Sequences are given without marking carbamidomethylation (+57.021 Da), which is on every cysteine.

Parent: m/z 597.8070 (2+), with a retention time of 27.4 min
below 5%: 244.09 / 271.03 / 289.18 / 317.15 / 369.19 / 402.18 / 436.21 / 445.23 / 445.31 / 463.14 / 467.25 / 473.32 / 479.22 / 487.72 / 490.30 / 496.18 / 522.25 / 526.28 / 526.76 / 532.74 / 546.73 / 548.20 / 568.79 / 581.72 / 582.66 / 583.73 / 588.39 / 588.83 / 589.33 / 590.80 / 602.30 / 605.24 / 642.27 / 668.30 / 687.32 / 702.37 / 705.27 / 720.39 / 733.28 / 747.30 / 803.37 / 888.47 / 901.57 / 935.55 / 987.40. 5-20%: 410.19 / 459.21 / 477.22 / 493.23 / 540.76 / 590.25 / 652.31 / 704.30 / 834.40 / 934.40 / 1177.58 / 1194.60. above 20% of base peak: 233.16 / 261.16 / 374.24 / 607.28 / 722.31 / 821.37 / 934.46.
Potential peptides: {"FIIVDNGSSSR": 0.99}
Mods: none
Monoisotopic mass: 1193.6041 Da
Precursor error: -3.9 ppm
Share of listed intensity explained: 74%
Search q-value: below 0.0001
Neutral mass: 1193.599 Da
Cleavage: one end was not made by the enzyme
Ions assigned: a2 = 233.16; b2 = 261.16; b3 = 374.24; y8-H2O++ = 402.18; y4 = 436.21; a4 = 445.31; b4 = 473.32; y5 = 493.23; y6-NH3 = 590.25; y6 = 607.28; b6 = 702.37; y7-H2O = 704.30; y7-NH3 = 705.27; y7 = 722.31; y8-H2O = 803.37; y8 = 821.37; y9 = 934.46; parent = 1194.60

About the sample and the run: The sample is from Caulobacter vibrioides NA1000. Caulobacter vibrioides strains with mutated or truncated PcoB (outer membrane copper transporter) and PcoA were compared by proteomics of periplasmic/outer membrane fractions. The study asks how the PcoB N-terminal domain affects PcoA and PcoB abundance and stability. Conditions of this sample: strain: NA1000; medium: PYE. Digestion: trypsin. Mass spectrometer used: timsTOF Pro.